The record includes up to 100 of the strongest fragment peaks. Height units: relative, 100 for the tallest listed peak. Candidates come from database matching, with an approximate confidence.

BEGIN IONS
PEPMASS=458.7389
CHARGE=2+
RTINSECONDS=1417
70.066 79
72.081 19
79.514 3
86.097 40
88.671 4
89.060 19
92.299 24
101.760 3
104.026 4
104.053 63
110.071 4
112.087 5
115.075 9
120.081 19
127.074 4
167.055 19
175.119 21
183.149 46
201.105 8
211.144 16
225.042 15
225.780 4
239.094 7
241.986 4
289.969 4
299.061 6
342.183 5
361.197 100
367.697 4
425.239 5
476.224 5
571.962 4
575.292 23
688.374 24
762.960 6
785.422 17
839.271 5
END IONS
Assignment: MPIVDWR
How sure: 99%
Modifications: none
Molecular formula: C42H65N11O10S
Calculated mass: 915.4637 Da
Cleavages seen: 6 of 6
Peak annotations: 70.07: imm(P); 72.08: imm(V); 86.10: imm(L/I); 104.05: imm(M); 112.09: imm(R-NH3); 175.12: y1; 183.15: int(PI-CO); 201.11: a2; 211.14: int(PI); 342.18: b3; 361.20: y2; 425.24: int(PIVD); 476.22: y3; 575.29: y4; 688.37: y5; 785.42: y6

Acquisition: Proteins were proteolysed with trypsin. Fragmented by HCD.